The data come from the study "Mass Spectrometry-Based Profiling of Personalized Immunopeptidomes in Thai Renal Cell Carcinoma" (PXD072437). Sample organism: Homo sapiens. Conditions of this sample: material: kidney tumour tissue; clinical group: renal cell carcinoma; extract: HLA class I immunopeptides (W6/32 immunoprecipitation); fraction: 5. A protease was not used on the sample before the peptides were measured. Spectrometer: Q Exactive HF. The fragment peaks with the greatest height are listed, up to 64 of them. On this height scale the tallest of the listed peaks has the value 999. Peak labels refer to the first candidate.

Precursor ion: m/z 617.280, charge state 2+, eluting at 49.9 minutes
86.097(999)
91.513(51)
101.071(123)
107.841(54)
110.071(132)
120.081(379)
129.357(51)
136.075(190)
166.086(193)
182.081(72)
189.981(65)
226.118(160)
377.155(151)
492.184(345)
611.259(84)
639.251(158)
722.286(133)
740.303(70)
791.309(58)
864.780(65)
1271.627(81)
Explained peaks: 166.086 is y1, 377.155 is b3, 492.184 is b4, 639.251 is b5, 740.303 is b6, 722.286 is b6-H2O, 611.259 is a5, 86.097 is Imm-L/I, 101.071 is Imm-Q, 110.071 is Imm-H, 120.081 is Imm-F
Sequences that fit:
  [Gln->pyro-Glu]-QQHDFTSQIF: firm, 99%
Modifications: cyclisation to pyroglutamate on the N-terminus
Chemical formula: C56H76N14O18
Explained intensity: 77%
Stretches of unproven order: Q1-H3, S7-I9